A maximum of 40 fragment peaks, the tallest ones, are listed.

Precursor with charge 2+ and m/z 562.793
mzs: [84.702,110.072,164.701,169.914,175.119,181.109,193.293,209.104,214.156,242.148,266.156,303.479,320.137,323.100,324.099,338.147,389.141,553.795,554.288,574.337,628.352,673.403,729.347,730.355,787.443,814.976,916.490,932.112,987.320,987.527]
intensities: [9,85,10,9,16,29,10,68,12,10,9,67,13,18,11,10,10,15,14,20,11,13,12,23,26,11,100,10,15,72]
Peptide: HAENVSAQLR
Probability: 0.99
Elemental formula: C46H77N17O16
Bonds covered: 6 of 9
From protein: Protein purity of essence (poe, Q9VLT5)
Location: 1728-1737
Taxon: Drosophila melanogaster
Residues the ladder does not order: S6-L9
Assigned peaks: 175.12: y1, 574.34: y5, 673.40: y6, 787.44: y7, 916.49: y8, 987.53: y9, 209.10: b2, 338.15: b3, 320.14: b3-H2O, 181.11: a2, 553.80: parent-H2O 2+, 554.29: parent-NH3 2+, 110.07: immonium H

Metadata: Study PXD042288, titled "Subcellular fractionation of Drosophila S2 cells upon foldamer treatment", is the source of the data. Sample organism: Drosophila melanogaster. Sample conditions: material: cultured cells; medium: Schneider's Drosophila medium; time: 48 h. The proteins underwent trypsin digestion. Measured on Q Exactive HF (HCD).